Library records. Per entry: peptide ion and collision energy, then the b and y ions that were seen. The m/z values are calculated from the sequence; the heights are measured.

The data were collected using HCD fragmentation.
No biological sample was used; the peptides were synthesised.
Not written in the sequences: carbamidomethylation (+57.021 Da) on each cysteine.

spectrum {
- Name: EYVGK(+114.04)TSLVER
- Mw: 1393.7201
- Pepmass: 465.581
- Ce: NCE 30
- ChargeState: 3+
peak_mz    Abundance  label
================================
403.230    100        y3+
603.346    79         y5+
704.394    77         y6+
516.314    66         y4+
304.162    34         y2+
175.119    26         y1+
473.769    17         y7++
293.113    15         b2+
502.280    15         y8++
346.174    11         b5++
551.814    11         y9++
1003.553   6          y8+
202.119    4          y3++
258.661    4          y4++
302.177    2          y5++
352.701    2          y6++
946.532    2          y7+
392.182    1          b3+
}

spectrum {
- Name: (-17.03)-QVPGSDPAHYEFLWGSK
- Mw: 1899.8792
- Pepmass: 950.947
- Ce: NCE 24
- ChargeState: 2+
peak_mz    Abundance  label
================================
845.897    100        y15++
667.830    62         y11++
291.166    18         y3+
477.246    13         y4+
1334.653   11         y11+
1029.504   9          y8+
872.390    7          b9+
1166.563   6          y9+
1424.648   6          b13+
234.145    5          y2+
725.344    5          y12++
737.398    5          y6+
866.441    5          y7+
590.330    4          y5+
147.113    3          y1+
583.785    3          y9++
1035.453   3          b10+
1164.496   3          b11+
1311.564   3          b12+
1610.727   3          b14+
567.241    2          b6+
768.859    2          y13++
664.294    1          b7+
1237.600   1          y10+
1449.680   1          y12+
1667.749   1          b15+
}

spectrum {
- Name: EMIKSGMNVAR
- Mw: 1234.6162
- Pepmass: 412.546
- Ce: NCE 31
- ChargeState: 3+
peak_mz    Abundance  label
================================
246.156    100        y2+
459.267    100        y4+
734.361    83         y7+
345.224    55         y3+
431.732    52         y8++
175.119    38         y1+
647.329    20         y6+
488.274    9          y9++
590.308    8          y5+
862.456    8          y8+
261.090    5          b2+
173.116    3          y3++
}

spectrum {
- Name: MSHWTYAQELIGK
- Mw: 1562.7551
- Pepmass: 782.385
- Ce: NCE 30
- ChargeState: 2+
peak_mz    Abundance  label
================================
356.139    100        b3+
1022.552   95         y9+
204.134    86         y2+
673.349    79         y11++
1208.631   70         y10+
317.218    42         y3+
1247.551   39         b10+
921.504    37         y8+
1134.467   36         b9+
147.113    25         y1+
542.218    25         b4+
567.737    25         b9++
758.441    18         y7+
716.865    14         y12++
643.266    12         b5+
1005.425   11         b8+
430.302    10         y4+
687.404    10         y6+
877.366    10         b7+
559.345    9          y5+
}

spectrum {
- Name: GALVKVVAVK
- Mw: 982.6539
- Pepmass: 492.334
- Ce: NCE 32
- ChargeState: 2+
peak_mz    Abundance  label
================================
643.450    100        y6+
242.150    94         b3+
147.113    65         y1+
742.519    59         y7+
428.305    45         y8++
738.487    45         b8+
515.355    44         y5+
416.287    21         y4+
568.382    21         b6+
246.181    20         y2+
371.763    20         y7++
317.218    19         y3+
341.218    19         b4+
667.450    17         b7+
463.823    15         y9++
855.603    14         y8+
837.556    13         b9+
129.066    11         b2+
322.229    10         y6++
369.747    1          b8++
}

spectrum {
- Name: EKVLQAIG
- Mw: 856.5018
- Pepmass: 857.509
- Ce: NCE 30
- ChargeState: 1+
peak_mz    Abundance  label
================================
357.213    100        b3+
669.393    97         b6+
782.477    85         b7+
470.297    64         b4+
258.145    62         b2+
598.356    51         b5+
388.219    29         y4+
501.303    16         y5+
189.123    9          y2+
}

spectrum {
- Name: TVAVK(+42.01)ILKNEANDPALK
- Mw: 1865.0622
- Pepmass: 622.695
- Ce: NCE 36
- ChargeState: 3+
peak_mz    Abundance  label
================================
428.287    100        y4+
201.123    61         b2+
260.197    26         y2+
272.160    22         b3+
971.479    22         y9+
147.113    20         y1+
833.480    16         y15++
728.394    13         y7+
748.428    13         y13++
657.357    11         y6+
1212.658   11         y11+
1099.574   10         y10+
331.234    6          y3+
543.314    6          y5+
857.436    6          y8+
1325.742   5          y12+
550.291    4          y10++
606.833    4          y11++
797.962    4          y14++
371.229    3          b4+
541.334    3          b5+
654.419    1          b6+
}

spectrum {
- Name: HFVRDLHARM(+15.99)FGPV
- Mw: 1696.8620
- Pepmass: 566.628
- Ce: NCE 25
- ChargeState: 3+
peak_mz    Abundance  label
================================
522.276    100        y9++
780.909    90         y13++
742.372    80         b12++
655.331    60         b5+
707.375    60         y12++
215.139    40         y2+
453.241    30         b7++
285.135    20         b2+
793.403    20         y7+
328.169    10         b5++
465.734    10         y8++
}

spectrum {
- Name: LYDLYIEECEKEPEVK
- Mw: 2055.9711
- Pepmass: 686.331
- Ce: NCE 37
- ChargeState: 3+
peak_mz    Abundance  label
================================
392.182    100        b3+
472.277    65         y4+
277.155    51         b2+
246.181    47         y2+
147.113    27         y1+
1276.573   14         y10+
601.319    9          y5+
729.414    9          y6+
1018.487   8          y8+
1147.530   8          y9+
638.790    6          y10++
505.266    5          b4+
695.332    5          y11++
1389.657   5          y11+
509.747    4          y8++
776.864    4          y12++
858.457    4          y7+
375.224    3          y3+
574.269    3          y9++
668.329    1          b5+
1552.720   1          y12+
}